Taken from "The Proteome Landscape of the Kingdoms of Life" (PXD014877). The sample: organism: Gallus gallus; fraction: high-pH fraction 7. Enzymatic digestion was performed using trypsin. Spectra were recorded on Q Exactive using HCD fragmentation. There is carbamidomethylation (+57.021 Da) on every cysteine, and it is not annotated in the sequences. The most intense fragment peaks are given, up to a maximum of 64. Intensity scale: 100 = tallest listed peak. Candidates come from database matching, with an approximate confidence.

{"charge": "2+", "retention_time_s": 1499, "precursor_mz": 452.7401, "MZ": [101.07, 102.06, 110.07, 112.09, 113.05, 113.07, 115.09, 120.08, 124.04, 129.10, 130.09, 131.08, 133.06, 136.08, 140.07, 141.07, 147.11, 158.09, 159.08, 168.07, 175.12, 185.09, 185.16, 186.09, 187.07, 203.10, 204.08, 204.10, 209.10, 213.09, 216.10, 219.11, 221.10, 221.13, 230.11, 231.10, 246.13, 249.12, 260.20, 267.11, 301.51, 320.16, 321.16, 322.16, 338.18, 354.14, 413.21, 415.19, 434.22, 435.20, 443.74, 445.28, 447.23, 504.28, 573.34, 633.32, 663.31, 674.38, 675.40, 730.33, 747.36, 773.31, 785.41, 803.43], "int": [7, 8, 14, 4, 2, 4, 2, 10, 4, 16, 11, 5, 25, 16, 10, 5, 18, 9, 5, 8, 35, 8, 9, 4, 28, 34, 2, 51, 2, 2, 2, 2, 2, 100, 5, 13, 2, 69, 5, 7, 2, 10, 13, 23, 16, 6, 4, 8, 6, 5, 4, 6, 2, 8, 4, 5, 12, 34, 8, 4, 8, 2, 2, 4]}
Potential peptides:
* TETQNALK - almost certain, 99%
PTMs: none
Molecular formula: C37H65N11O15
Matched intensity: 22%
Bond coverage: 6 of 7
Observed mass: 903.466 Da
Residues whose order the peaks leave open: N5-A6
Annotation: 101.07 immonium Q, 102.06 immonium E, 129.10 y1-H2O, 130.09 y1-NH3, 147.11 y1, 203.10 a2, 213.09 b2-H2O, 231.10 b2, 260.20 y2, 443.74 precursor-H2O++, 445.28 y4, 573.34 y5, 674.38 y6, 785.41 y7-H2O, 803.43 y7